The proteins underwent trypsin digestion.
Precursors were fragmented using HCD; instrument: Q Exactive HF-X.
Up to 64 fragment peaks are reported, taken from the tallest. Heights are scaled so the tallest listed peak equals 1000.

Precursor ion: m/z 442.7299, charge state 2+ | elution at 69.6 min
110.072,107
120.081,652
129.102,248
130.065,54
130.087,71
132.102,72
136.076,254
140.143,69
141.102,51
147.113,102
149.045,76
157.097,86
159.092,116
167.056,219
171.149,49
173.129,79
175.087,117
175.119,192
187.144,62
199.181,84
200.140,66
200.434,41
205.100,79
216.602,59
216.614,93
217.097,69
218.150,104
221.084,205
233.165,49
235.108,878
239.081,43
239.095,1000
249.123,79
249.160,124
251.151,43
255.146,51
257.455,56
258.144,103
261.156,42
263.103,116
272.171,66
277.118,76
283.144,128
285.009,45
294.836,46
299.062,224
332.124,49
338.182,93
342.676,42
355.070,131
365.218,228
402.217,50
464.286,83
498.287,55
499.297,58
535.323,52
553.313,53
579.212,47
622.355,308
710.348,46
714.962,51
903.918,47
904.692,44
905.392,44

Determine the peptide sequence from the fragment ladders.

The precursor at m/z 442.7299, charge 2+, has a neutral mass of 883.445 Da.

The y-ion series, read from the C-terminus, with a start of 19.018 (water plus a proton):
y1 147.113: +128.095 = K
y2 218.150: +71.037 = A
y3 365.218: +147.068 = F
y4 464.286: +99.068 = V
y5 535.323: +71.037 = A
y6 622.355: +87.032 = S
Spacing between the final y ion and MH+: 262.10 = a gap that could be D + F, or M + M

Reading, N- to C-terminus: {262.10}SAVFAK (unresolved stretches are given as masses).

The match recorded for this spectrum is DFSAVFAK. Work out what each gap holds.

Gap 262.10 -> DF (262.095)
Calculated mass 883.444 Da; observed 883.445 Da.

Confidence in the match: almost certain
Fragment annotation: 147.113 = y1 | 218.150 = y2 | 365.218 = y3 | 464.286 = y4 | 535.323 = y5 | 622.355 = y6 | 263.103 = b2 | 129.102 = y1-H2O | 130.087 = y1-NH3 | 200.140 = y2-H2O | 332.124 = b3-H2O | 235.108 = a2 | 258.144 = int SAV | 120.081 = immonium F